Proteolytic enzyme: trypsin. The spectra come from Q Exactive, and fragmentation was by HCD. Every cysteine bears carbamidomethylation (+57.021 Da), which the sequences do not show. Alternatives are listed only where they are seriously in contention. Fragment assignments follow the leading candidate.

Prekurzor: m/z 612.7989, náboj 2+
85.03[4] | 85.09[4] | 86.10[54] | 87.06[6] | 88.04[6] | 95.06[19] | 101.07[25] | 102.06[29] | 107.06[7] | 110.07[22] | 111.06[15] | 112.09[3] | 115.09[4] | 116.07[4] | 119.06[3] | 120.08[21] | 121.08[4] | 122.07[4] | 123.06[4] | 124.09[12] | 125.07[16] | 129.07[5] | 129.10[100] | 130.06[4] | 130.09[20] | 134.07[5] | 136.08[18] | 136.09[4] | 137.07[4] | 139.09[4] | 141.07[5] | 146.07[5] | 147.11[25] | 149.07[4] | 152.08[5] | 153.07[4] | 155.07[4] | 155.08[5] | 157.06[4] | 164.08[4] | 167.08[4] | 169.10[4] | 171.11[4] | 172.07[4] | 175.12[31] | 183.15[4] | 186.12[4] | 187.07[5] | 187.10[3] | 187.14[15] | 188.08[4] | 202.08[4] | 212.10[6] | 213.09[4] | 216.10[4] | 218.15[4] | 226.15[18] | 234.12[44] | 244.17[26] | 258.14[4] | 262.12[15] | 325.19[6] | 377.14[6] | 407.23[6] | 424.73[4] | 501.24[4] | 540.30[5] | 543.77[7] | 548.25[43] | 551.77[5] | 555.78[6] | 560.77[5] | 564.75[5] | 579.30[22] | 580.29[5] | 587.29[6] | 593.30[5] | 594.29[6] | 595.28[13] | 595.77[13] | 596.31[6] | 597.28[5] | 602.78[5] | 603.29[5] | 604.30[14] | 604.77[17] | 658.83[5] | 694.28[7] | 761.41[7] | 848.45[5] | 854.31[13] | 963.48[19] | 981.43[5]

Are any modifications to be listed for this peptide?
Modifications to report: none.

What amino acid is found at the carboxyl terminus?
K (lysine).

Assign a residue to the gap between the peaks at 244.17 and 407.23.
The residue matching the gap of 163.06 is tyrosine (Y), residue mass 163.06.

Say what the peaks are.
147.11 = y1 +K, 244.17 = y2 +P, 407.23 = y3 +Y, 761.41 = y6 +PKE, 848.45 = y7 +S, 424.73 = y7^2, 963.48 = y8 +D, 555.78 = y9^2 +F, 262.12 = b2 +NF, 377.14 = b3 +D, 981.43 = b8, 129.10 = y1-18, 130.09 = y1-17, 226.15 = y2-18, 87.06 = a1, 234.12 = a2, 88.04 = imm D, 102.06 = imm E, 120.08 = imm F, 136.08 = imm Y

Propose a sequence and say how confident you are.
NFDSPKEYPK (99%)

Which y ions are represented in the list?
y1, y2, y3, y6, y7, y8 and y9.

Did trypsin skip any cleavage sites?
Yes; the enzyme missed 1, after K6.

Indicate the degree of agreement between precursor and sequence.
Theory gives m/z 612.7984; the error is then +0.8 ppm.

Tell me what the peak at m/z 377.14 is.
That's b3 at m/z 377.14, in other words the first 3 residues (NFD), charge 1+.